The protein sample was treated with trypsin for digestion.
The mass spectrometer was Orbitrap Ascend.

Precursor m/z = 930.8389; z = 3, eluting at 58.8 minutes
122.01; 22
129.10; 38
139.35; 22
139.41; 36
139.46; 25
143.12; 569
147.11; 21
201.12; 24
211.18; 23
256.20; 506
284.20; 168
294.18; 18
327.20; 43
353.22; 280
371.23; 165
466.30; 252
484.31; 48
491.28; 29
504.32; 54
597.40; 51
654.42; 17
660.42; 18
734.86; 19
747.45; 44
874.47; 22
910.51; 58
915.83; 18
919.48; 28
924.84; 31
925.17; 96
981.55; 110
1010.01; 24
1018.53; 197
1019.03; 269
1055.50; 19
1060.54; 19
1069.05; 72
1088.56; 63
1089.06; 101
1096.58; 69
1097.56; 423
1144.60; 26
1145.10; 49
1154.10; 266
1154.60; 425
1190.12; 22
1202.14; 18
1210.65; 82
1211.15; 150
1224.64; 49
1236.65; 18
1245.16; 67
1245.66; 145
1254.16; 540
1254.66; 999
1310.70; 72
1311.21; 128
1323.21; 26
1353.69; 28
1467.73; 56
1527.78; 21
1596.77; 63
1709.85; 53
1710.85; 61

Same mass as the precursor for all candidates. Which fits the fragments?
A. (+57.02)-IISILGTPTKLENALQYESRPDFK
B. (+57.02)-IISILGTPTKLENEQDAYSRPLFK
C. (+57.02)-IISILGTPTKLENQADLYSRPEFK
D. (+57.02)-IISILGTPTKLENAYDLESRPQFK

Best fit: B

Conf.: very likely
Fragment matches: 129.10 -> y1-H2O | 143.12 -> a1 | 147.11 -> y1 | 201.12 -> int(IS) | 256.20 -> a2 | 284.20 -> b2 | 294.18 -> y2 | 327.20 -> int(PTK) | 353.22 -> b3-H2O | 371.23 -> b3 | 466.30 -> b4-H2O | 484.31 -> b4 | 491.28 -> y8++ | 504.32 -> y4 | 597.40 -> b5 | 654.42 -> b6 | 660.42 -> y5 | 747.45 -> y6 | 910.51 -> y7 | 919.48 -> y15++ | 924.84 -> precursor-H2O+++ | 925.17 -> precursor-NH3+++ | 981.55 -> y8 | 1010.01 -> y17-NH3++ | 1018.53 -> y17++ | 1019.03 -> y17++ isotope | 1060.54 -> y18-NH3++ | 1069.05 -> y18++ | 1088.56 -> y19-H2O++ | 1089.06 -> y19-NH3++ | 1096.58 -> y9 | 1097.56 -> y19++ | 1145.10 -> y20-H2O++ | 1154.10 -> y20++ | 1154.60 -> y20++ isotope | 1202.14 -> y21-NH3++ | 1210.65 -> y21++ | 1211.15 -> y21++ isotope | 1224.64 -> y10 | 1245.16 -> y22-H2O++ | 1245.66 -> y22-NH3++ | 1254.16 -> y22++ | 1254.66 -> y22++ isotope | 1310.70 -> y23++ | 1311.21 -> y23++ isotope | 1353.69 -> y11 | 1467.73 -> y12 | 1596.77 -> y13 | 1709.85 -> y14 | 1710.85 -> y14 isotope